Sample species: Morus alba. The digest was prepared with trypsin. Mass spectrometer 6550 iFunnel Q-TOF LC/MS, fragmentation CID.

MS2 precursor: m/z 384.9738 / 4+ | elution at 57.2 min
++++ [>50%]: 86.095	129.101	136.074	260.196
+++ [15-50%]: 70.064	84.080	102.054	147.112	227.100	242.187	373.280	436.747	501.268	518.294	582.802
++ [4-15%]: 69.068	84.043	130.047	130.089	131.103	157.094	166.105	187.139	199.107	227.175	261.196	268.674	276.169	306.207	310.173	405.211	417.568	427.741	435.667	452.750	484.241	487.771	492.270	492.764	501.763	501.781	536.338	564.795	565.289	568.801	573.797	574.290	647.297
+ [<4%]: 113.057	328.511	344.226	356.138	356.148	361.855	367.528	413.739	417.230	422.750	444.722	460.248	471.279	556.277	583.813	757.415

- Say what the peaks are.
  86.10 Imm-L/I | 260.20 y2 | 136.07 Imm-Y | 129.10 y1-H2O | 84.08 Imm-K-NH3 | 373.28 y3 | 147.11 y1 | 102.05 Imm-E | 582.80 b9++ | 501.27 b8++ | 436.75 b7++ | 70.06 Imm-P | 227.10 int. PE | 518.29 b4 | 242.19 y2-H2O | 84.04 Imm-E-H2O | 427.74 b7-H2O++ | 268.67 y4++ | 574.29 b9-NH3++ | 536.34 y4 | 405.21 b3 | 199.11 int. PE-CO | 501.78 y8-NH3++ | 573.80 b9-H2O++ | 276.17 b2 | 227.18 int. IL

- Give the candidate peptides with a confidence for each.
  KFELKPEEYILK
Assignment confidence: 0.99

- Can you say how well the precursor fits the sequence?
  Error in ppm: +4.0 (calculated m/z 384.9723).

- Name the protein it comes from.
  Aspartic proteinase (L484_008067, W9RRG4, Morus notabilis), residues 450 to 461.